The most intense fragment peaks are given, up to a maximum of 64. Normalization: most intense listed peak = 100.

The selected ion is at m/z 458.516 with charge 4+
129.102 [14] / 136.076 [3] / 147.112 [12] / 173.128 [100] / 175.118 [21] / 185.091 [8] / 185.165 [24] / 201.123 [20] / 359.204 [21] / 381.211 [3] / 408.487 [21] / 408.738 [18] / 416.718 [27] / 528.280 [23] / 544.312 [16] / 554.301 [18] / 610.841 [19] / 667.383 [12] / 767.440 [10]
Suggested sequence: SIPSLLLFKN[Deamidated]GREISR
Conf.: low, 50%
Also possible: SIPSLILFKN[Deamidated]GREISR (low, 50%)
I/L variants: identical fragment masses.
Neutral mass: 1830.035 Da
Labelled peaks (top candidate):
| m/z | ion |
|---|---|
| 173.128 | a2+ |
| 175.118 | y1+ |
| 185.091 | PS internal |
| 201.123 | b2+ |
| 359.204 | y6++ |
| 408.487 | y14++++ |
| 408.738 | y14++++ 13C |
| 416.718 | y7++ |
| 544.312 | y14+++ |
| 554.301 | y9++ |
| 610.841 | y10++ |
| 667.383 | y11++ |
| 767.440 | y13++ |

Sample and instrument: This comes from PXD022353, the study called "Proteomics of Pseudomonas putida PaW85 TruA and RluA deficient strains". Organism: Pseudomonas putida KT2440. The sample: strain: PaW85 (KT2440 isogenic); material: whole cells; genotype: rluA deletion; medium: M9 glucose + casamino acids; time: mid-log phase. The peptides result from digestion with trypsin. Instrument used: LTQ Orbitrap XL.